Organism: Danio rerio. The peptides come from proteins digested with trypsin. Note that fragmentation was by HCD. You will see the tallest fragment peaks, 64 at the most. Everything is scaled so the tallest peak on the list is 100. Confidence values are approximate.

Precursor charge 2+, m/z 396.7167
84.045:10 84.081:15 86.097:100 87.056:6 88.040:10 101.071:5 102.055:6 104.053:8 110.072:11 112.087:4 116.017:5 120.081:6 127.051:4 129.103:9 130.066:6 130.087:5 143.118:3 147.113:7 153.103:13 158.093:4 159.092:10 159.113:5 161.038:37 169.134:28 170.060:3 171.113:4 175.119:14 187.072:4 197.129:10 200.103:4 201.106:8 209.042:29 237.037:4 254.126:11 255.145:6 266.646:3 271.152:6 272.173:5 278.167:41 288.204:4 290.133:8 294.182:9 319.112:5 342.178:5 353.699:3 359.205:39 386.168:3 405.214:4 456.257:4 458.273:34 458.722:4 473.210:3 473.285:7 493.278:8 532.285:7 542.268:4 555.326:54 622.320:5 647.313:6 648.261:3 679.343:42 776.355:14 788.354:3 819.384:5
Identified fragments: 147.113 y_1 +K, 294.182 y_2 +F, 493.278 y_4 +AQ, 622.320 y_5 +E, 679.343 y_6 +G, 171.113 b_2 +IG, 129.103 y_1-H2O, 130.087 y_1-NH3, 405.214 y_3-NH3, 153.103 b_2-H2O, 143.118 a_2, 386.168 internal GEAQ, 84.045 Imm-E-H2O, 84.081 Imm-K-NH3, 86.097 Imm-L/I, 101.071 Imm-Q, 102.055 Imm-E, 120.081 Imm-F
Best candidate: IGEAQFK
Posterior probability: 95%
Modifications: none
Elemental formula: C36H57N9O11
Theoretical neutral mass: 791.4178 Da
Share of listed intensity explained: 34%
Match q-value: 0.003
Protein's organism: Danio rerio
Precursor neutral mass: 791.419 Da